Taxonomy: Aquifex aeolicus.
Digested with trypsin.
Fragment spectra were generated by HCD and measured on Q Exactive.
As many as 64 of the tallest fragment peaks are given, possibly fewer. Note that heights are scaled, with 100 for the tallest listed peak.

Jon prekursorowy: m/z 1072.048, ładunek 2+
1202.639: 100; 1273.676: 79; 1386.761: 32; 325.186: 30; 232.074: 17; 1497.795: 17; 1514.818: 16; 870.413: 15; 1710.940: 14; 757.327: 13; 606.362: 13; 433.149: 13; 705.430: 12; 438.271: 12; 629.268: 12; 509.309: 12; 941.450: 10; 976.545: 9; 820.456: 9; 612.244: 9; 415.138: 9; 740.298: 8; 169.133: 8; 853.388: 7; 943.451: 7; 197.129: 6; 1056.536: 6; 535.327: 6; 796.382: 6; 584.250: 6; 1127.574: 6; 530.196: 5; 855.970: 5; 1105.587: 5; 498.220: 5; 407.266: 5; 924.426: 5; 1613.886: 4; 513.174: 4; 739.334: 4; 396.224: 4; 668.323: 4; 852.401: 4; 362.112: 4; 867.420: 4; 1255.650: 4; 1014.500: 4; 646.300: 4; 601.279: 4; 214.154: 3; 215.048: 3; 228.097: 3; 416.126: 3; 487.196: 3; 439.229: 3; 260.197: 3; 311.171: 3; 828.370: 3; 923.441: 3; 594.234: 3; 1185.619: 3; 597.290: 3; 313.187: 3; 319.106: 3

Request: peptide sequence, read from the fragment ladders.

The precursor, m/z 1072.048 with charge state 2+, has neutral mass 2142.081 Da.

y ladder as read from the C-terminus, with water plus a proton (19.018) as the base:
y2 260.197: +241.179 = tentatively K + L/I, order unknown
y3 407.266: +147.069 = F
y4 535.327: +128.061 = Q
y5 606.362: +71.035 = A
y6 705.430: +99.068 = V
y7 820.456: +115.026 = D
y? 976.545: +156.089 = tentatively R, or G + V, order unknown
y? 1105.587: +129.042 = E
y? 1202.639: +97.052 = P
y? 1273.676: +71.037 = A
y? 1386.761: +113.085 = L/I
y? 1514.818: +128.057 = Q
y? 1613.886: +99.068 = V
y? 1710.940: +97.054 = P
End of the y ladder to MH+: 432.15 = residues left unassigned

b series, reading in from the N-terminus, initial value a proton (1.007):
b2 232.074: +231.067 = tentatively A + C(+57.02), order unknown
b3 319.106: +87.032 = S
b4 433.149: +114.043 = N
b5 530.196: +97.047 = P
b6 629.268: +99.072 = V
b7 757.327: +128.059 = Q
b8 870.413: +113.086 = L/I
b9 941.450: +71.037 = A

These steps get as far as <gap 231.067>SNPVQLAPE<gap 156.089>DVAQF<gap 241.179>, leaving the gaps open. L is written for L/I.

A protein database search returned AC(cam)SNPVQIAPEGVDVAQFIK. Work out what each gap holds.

231.067 = AC(cam) (calculated 231.068)
156.089 = GV (calculated 156.090)
241.179 = IK (calculated 241.179)
Its calculated mass is 2142.078 Da, and the precursor gives 2142.081.

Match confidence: 99%
Assigned peaks: 260.197 (y2), 407.266 (y3), 535.327 (y4), 606.362 (y5), 705.430 (y6), 820.456 (y7), 976.545 (y9), 1105.587 (y10), 1202.639 (y11), 1273.676 (y12), 1386.761 (y13), 1514.818 (y14), 1613.886 (y15), 1710.940 (y16), 855.970 (y16 2+), 232.074 (b2), 319.106 (b3), 433.149 (b4), 530.196 (b5), 629.268 (b6), 757.327 (b7), 870.413 (b8), 941.450 (b9), 1185.619 (y11-NH3), 1497.795 (y14-NH3), 415.138 (b4-H2O), 416.126 (b4-NH3), 513.174 (b5-NH3), 612.244 (b6-NH3), 740.298 (b7-NH3), 852.401 (b8-H2O), 853.388 (b8-NH3), 923.441 (b9-H2O), 924.426 (b9-NH3), 601.279 (a6), 169.133 (internal PV-CO), 197.129 (internal PV), 311.171 (internal NPV), 313.187 (internal QIA), 325.186 (internal PVQ), 362.112 (internal C(cam)SN), 438.271 (internal PVQI), 439.229 (internal NPVQ), 498.220 (internal PEGVD), 509.309 (internal PVQIA), 597.290 (internal PEGVDV)